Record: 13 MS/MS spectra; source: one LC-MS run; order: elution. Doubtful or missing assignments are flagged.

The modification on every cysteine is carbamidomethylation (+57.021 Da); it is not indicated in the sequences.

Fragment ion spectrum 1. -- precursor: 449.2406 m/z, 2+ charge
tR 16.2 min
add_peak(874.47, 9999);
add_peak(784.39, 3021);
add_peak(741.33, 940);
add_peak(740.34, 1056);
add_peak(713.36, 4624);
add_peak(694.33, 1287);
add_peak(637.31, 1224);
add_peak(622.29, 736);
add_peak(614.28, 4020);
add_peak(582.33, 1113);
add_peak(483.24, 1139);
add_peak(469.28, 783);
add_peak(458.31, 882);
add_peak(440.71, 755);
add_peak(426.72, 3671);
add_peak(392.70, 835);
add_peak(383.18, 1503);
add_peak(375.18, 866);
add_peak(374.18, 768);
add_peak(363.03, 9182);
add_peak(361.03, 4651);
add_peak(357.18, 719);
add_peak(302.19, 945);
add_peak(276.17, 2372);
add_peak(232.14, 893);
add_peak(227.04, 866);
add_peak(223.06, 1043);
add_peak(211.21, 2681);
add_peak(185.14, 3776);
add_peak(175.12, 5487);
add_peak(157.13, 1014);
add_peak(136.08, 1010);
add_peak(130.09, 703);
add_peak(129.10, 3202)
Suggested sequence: IAVMNHGR
Assignment confidence: secure
Monoisotopic mass: 896.4651 Da | Mass error: +1.8 ppm | Explained intensity: 28% | From protein: ABC transporter, ATP-binding protein (BruAb2_0654, Q577X0) | Measured neutral mass: 896.467 Da | Residues the ladder does not order: N5-H6
Peak identities: 175.12 y1, 713.36 y6, 614.28 y5, 784.39 y7, 483.24 y4, 157.13 a2, 232.14 y2, 392.70 y7++, 357.18 y6++

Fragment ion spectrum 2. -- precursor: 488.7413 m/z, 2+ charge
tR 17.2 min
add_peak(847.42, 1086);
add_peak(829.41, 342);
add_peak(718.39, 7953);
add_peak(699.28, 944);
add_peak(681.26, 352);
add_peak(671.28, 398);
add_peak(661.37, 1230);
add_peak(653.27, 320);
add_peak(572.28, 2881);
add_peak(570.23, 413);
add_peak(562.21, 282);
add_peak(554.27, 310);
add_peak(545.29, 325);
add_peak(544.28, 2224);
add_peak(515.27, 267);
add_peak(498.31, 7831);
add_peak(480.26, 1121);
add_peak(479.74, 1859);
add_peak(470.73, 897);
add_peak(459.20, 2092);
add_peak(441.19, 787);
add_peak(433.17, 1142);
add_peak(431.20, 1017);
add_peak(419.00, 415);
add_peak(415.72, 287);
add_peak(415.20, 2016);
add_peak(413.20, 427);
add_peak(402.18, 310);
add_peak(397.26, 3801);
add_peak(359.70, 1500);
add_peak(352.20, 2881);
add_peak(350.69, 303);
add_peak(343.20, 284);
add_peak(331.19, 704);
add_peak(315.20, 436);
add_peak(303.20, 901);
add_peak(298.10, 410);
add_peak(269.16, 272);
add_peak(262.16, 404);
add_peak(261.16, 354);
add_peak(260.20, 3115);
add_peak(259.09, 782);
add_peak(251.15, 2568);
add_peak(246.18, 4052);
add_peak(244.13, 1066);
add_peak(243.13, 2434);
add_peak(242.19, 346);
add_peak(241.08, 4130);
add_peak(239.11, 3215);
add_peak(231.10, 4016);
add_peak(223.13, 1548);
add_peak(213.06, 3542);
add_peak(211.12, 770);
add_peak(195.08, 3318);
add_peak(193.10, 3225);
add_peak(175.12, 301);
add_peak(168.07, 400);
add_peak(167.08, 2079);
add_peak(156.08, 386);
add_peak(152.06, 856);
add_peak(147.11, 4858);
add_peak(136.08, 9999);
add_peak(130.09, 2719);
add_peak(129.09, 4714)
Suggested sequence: EEGYTHLK
Assignment confidence: secure
Monoisotopic mass: 975.4662 Da | Mass error: +1.9 ppm | Explained intensity: 59% | From protein: 2-dehydro-3-deoxy-phosphogluconate aldolase (BruAb2_0084, Q579Z9) | Measured neutral mass: 975.468 Da | Residues the ladder does not order: none
Peak identities: 136.08 imm(Y), 718.39 y6, 498.31 y4, 147.11 y1, 241.08 b2-H2O, 231.10 a2, 397.26 y3, 239.11 int. TH, 260.20 y2, 352.20 int. THL, 130.09 y1-NH3, 251.15 int. HL, 459.20 int. GYTH, 479.74 parent-H2O++, 359.70 y6++, 661.37 y5, 699.28 b6-H2O, 259.09 b2, 211.12 int. TH-CO, 331.19 y5++, 298.10 b3-H2O, 242.19 y2-H2O, 402.18 int. YTH, 350.69 y6-H2O++, 562.21 b5-H2O

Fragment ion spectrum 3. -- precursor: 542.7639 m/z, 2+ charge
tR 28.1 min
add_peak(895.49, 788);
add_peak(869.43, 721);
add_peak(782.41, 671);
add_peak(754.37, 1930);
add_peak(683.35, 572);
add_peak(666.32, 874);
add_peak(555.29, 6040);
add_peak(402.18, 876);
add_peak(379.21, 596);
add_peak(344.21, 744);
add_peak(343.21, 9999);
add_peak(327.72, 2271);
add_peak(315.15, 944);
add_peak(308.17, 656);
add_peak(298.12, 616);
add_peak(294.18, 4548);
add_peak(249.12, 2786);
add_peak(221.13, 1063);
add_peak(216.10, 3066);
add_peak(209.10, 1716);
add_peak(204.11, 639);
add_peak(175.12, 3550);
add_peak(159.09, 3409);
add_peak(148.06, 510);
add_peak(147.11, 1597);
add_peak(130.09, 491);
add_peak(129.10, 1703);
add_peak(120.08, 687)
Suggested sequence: TNWQPDPAR
Assignment confidence: secure
Monoisotopic mass: 1083.5098 Da | Mass error: +3.2 ppm | Explained intensity: 56% | From protein: isochorismatase (entB, F8WJU5) | Measured neutral mass: 1083.513 Da | Residues the ladder does not order: T1-N2, P5-D6, P7-A8
Peak identities: 343.21 y3, 555.29 y5, 175.12 y1, 159.09 imm(W), 216.10 b2, 315.15 int. WQ, 402.18 b3, 666.32 y6-NH3, 869.43 y7, 683.35 y6

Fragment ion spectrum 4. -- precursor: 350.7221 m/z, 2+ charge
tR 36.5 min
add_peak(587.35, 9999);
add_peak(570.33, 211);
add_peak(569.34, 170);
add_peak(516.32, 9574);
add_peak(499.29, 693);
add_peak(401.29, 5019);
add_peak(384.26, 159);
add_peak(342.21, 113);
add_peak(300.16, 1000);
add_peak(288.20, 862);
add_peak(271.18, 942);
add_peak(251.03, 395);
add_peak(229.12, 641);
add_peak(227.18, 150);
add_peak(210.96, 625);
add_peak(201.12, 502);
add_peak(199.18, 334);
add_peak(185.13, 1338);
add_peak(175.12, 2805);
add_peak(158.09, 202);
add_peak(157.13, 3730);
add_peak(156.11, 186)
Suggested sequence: LAAAGIGK
Assignment confidence: probable
Monoisotopic mass: 699.4279 Da | Mass error: +2.5 ppm | Explained intensity: 65% | From protein: EntE, 2,3-dihydroxybenzoate-AMP ligase (entE, Q57A67) | Measured neutral mass: 699.430 Da | Residues the ladder does not order: A3-K8
Peak identities: 587.35 y7, 516.32 y6, 157.13 a2, 185.13 b2, 499.29 y6-NH3, 570.33 y7-NH3, 342.21 parent-NH3++

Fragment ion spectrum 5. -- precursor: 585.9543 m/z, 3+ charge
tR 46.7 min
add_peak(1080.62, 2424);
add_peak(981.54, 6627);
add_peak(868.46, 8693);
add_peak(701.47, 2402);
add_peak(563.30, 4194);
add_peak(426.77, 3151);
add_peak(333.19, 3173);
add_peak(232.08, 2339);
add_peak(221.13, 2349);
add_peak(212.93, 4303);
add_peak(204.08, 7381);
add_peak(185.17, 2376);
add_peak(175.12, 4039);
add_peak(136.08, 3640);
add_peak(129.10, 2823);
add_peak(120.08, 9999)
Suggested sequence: CAQNSDVLGDIHIASR
Assignment confidence: probable
Monoisotopic mass: 1754.8370 Da | Mass error: +2.3 ppm | Explained intensity: 50% | From protein: Saccharopine dehydrogenase family protein (BruAb1_0361, Q57F24) | Measured neutral mass: 1754.841 Da | Residues the ladder does not order: C1-A2, Q3-D6, G9-I13, A14-S15
Peak identities: 868.46 y8, 204.08 a2, 981.54 y9, 175.12 y1, 333.19 y3, 1080.62 y10, 232.08 b2

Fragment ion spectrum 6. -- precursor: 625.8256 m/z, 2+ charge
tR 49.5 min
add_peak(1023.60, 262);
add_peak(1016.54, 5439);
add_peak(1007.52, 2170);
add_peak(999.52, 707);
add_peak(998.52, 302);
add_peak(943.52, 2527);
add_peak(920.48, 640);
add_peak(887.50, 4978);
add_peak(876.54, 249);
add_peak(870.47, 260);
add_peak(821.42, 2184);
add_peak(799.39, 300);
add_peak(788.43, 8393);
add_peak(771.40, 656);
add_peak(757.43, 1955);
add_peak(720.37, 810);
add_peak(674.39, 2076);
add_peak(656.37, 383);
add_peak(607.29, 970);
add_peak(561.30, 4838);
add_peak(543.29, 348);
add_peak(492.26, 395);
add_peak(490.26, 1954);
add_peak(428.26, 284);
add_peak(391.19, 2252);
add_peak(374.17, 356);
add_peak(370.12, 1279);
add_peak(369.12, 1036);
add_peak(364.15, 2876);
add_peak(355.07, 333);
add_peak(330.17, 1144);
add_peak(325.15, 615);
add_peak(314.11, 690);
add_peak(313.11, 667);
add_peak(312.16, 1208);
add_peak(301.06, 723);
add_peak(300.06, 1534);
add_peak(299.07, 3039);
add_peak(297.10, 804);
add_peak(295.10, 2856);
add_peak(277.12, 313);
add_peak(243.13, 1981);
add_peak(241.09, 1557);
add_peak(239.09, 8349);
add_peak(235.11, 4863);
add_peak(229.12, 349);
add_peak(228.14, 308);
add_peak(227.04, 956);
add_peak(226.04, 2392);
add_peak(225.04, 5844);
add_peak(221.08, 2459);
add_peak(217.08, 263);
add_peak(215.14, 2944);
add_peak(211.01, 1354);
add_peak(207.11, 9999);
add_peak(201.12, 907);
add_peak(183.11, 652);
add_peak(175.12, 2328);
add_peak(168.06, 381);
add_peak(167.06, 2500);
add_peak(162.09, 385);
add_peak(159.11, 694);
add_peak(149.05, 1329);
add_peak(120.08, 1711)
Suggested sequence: SFEVNLAVSER
Assignment confidence: secure
Monoisotopic mass: 1249.6303 Da | Mass error: +5.1 ppm | Explained intensity: 48% | From protein: Indole-3-glycerol phosphate synthase (trpC, Q57CZ8) | Measured neutral mass: 1249.637 Da | Residues the ladder does not order: S1-F2, S9-E10
Peak identities: 207.11 a2, 788.43 y7, 1016.54 y9, 887.50 y8, 235.11 b2, 561.30 y5, 364.15 b3, 175.12 y1, 391.19 y3, 674.39 y6, 490.26 y4, 120.08 imm(F), 201.12 int. EV-CO, 999.52 y9-NH3, 771.40 y7-NH3, 656.37 y6-H2O, 374.17 y3-NH3, 229.12 int. EV, 543.29 y5-H2O, 277.12 int. FE, 228.14 int. NL, 998.52 y9-H2O, 217.08 int. SE, 870.47 y8-NH3

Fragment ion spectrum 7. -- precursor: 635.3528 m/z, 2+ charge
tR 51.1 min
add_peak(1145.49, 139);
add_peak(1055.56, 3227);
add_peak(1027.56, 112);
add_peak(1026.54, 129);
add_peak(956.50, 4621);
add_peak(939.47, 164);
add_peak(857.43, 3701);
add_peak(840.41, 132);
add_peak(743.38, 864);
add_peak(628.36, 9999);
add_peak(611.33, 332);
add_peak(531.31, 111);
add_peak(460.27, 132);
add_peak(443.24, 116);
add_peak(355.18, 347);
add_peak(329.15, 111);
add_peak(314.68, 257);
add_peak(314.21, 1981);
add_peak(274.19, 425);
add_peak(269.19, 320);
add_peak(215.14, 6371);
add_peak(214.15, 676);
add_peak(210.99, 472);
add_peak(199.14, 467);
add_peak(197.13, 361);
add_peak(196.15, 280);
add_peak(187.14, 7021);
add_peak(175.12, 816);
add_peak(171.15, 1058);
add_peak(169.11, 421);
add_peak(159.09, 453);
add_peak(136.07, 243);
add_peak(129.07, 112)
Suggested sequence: TLVVNDPAWVR
Assignment confidence: secure
Monoisotopic mass: 1268.6877 Da | Mass error: +2.6 ppm | Explained intensity: 94% | From protein: Glutathione synthetase (gshB, Q57AD1) | Measured neutral mass: 1268.691 Da | Residues the ladder does not order: T1-L2
Peak identities: 628.36 y5, 187.14 a2, 215.14 b2, 956.50 y8, 857.43 y7, 1055.56 y9, 314.21 b3, 171.15 int. VV-CO, 743.38 y6, 175.12 y1, 199.14 int. VV, 159.09 imm(W), 274.19 y2, 197.13 b2-H2O, 355.18 int. PAW, 611.33 y5-NH3, 314.68 y5++, 939.47 y8-NH3, 460.27 y3, 840.41 y7-NH3, 443.24 y3-NH3, 329.15 int. VND, 531.31 y4

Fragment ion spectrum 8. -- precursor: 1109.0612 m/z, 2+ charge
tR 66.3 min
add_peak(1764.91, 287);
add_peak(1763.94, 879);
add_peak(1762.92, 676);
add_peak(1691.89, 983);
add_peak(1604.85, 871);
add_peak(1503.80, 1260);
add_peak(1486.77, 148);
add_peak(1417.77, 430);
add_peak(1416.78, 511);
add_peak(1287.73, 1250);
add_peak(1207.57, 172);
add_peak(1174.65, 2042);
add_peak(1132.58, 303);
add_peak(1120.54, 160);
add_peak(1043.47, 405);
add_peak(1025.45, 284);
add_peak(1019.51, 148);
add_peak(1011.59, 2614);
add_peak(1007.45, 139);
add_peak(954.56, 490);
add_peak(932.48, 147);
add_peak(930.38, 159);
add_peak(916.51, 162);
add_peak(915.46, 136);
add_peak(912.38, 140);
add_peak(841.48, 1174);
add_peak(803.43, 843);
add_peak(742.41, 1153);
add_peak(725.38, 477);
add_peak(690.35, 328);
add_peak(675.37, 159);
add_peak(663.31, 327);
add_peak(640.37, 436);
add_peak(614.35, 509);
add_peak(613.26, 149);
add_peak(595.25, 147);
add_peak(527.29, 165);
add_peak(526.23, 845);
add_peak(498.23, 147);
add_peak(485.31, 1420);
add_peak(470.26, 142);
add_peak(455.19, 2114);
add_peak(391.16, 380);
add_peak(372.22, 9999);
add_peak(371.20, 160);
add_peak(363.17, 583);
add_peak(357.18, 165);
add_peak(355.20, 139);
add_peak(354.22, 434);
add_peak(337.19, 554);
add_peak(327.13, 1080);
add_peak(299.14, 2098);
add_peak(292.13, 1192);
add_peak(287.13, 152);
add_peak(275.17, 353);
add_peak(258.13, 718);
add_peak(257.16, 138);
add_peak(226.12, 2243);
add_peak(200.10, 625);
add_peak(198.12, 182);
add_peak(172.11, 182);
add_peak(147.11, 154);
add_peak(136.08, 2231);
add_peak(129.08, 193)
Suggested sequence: YYQASTSELYGLVQEIPQK
Assignment confidence: secure
Monoisotopic mass: 2216.1001 Da | Mass error: +3.5 ppm | Explained intensity: 83% | From protein: GDP-mannose 4,6-dehydratase (gmd, Q57EK3) | Measured neutral mass: 2216.108 Da | Residues the ladder does not order: none
Peak identities: 372.22 y3, 1011.59 y9, 226.12 int. PQ, 136.08 imm(Y), 455.19 b3, 299.14 a2, 1174.65 y10, 485.31 y4, 1503.80 y13, 1287.73 y11, 841.48 y7, 742.41 y6, 327.13 b2, 1691.89 y15, 1604.85 y14, 526.23 b4, 1762.92 y16, 200.10 int. QA, 363.17 int. YQA, 1416.78 y12, 614.35 y5, 954.56 y8, 725.38 y6-NH3, 354.22 y3-H2O, 1043.47 b9, 275.17 y2, 1025.45 b9-H2O, 172.11 int. QA-CO, 198.12 int. PQ-CO, 357.18 int. VQE, 930.38 b8, 147.11 y1, 287.13 int. QAS, 613.26 b5, 1486.77 y13-NH3, 498.23 a4, 595.25 b5-H2O, 470.26 int. LVQE, 912.38 b8-H2O, 355.20 y3-NH3, 257.16 y2-H2O

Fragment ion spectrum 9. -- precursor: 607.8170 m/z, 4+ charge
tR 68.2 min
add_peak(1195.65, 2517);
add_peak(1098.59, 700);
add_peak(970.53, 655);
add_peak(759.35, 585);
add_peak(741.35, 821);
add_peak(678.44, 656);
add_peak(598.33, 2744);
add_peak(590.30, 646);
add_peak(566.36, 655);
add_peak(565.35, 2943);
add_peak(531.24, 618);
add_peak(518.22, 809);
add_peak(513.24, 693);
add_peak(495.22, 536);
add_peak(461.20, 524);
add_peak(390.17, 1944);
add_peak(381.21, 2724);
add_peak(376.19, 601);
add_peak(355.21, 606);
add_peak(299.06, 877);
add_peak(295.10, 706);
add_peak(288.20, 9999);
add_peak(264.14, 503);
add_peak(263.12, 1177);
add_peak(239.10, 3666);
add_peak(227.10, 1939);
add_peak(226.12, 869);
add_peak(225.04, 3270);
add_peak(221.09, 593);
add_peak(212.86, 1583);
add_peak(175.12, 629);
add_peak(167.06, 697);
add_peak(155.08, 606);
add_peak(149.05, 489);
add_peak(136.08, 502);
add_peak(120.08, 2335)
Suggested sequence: TGGSVEVEIFDVPGAYEIPLHAK
Assignment confidence: probable
Monoisotopic mass: 2427.2322 Da | Mass error: +2.8 ppm | Explained intensity: 36% | From protein: 6,7-dimethyl-8-ribityllumazine synthase 2 (ribH2, P61711) | Measured neutral mass: 2427.239 Da | Residues the ladder does not order: T1-E6, V7-E8, I9-V12, G14-A15, Y16-E17, P19-L20, H21-K23
Peak identities: 565.35 y5, 598.33 y11++, 1195.65 y11, 120.08 imm(F), 226.12 int. PGA, 741.35 b8-H2O, 518.22 int. PGAYE, 1098.59 y10, 513.24 b6-H2O, 678.44 y6, 970.53 y8, 531.24 b6, 355.21 y3, 376.19 int. IFD, 759.35 b8, 136.08 imm(Y)

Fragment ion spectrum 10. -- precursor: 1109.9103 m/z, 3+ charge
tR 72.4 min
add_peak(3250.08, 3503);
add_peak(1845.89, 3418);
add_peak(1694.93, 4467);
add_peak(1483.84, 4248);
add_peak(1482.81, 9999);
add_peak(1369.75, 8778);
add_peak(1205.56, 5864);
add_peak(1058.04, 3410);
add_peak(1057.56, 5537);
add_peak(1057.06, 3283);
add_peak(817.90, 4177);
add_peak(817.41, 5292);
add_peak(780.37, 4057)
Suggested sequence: LLERPDIISFAGGIPDPALFPHDEFQAAYK
Assignment confidence: uncertain
Measured neutral mass: 3326.709 Da
Peak identities: 1482.81 b14, 1369.75 b13, 1205.56 y10, 817.41 y14++, 1694.93 b16, 1845.89 y16

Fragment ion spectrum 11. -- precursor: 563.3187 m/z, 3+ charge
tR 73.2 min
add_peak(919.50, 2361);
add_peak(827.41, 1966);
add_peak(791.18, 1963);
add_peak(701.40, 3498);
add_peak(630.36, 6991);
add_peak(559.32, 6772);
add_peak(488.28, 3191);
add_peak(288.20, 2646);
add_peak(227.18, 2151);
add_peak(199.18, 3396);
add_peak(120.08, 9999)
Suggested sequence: LLTEQLAFAAAAAELR
Assignment confidence: probable
Monoisotopic mass: 1686.9305 Da | Mass error: +2.2 ppm | Explained intensity: 91% | From protein: Acyl-CoA dehydrogenase family protein (BruAb2_0626, Q577Z7) | Measured neutral mass: 1686.934 Da | Residues the ladder does not order: T3-A7, F8-A9, A13-E14, L15-R16
Peak identities: 120.08 imm(F), 630.36 y6, 559.32 y5, 701.40 y7, 199.18 a2, 488.28 y4, 288.20 y2, 919.50 y9, 227.18 b2

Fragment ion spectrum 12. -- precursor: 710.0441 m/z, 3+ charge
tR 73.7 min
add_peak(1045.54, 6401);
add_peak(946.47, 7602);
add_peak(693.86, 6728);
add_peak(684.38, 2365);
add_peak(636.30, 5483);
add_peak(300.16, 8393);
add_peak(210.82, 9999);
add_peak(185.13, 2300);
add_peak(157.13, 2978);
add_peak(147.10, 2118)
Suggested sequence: LADLLTDPMIVFDHTATVR
Assignment confidence: probable
Monoisotopic mass: 2127.1034 Da | Mass error: +3.3 ppm | Explained intensity: 68% | From protein: histidine kinase (BruAb1_0324, Q57F60) | Measured neutral mass: 2127.110 Da | Residues the ladder does not order: L1-A2, L4-D7, P8-I10, F12-D13, H14-R19
Peak identities: 300.16 b3, 946.47 y8, 693.86 y12++, 1045.54 y9, 157.13 a2, 684.38 y6, 185.13 b2

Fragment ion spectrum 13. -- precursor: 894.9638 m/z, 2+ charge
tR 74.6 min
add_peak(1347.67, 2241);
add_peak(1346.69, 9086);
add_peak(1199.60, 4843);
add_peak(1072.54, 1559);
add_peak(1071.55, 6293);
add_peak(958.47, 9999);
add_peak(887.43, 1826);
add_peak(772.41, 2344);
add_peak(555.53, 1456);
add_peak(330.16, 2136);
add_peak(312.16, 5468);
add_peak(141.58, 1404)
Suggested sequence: LSEIFQIADSYTVFR
Assignment confidence: secure
Monoisotopic mass: 1787.9094 Da | Mass error: +2.0 ppm | Explained intensity: 86% | From protein: RbsA-2, ribose ABC transporter, ATP-binding protein (rbsA-2, Q57BP4) | Measured neutral mass: 1787.913 Da | Residues the ladder does not order: L1-E3, S10-R15
Peak identities: 958.47 y8, 1346.69 y11, 1071.55 y9, 312.16 b3-H2O, 1199.60 y10, 772.41 y6, 330.16 b3, 887.43 y7

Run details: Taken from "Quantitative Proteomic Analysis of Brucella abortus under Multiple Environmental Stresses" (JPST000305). The sample was prepared from Brucella abortus. Sample details: strain: 104-M; material: cells. For digestion, trypsin was used. Spectra were acquired on Q Exactive.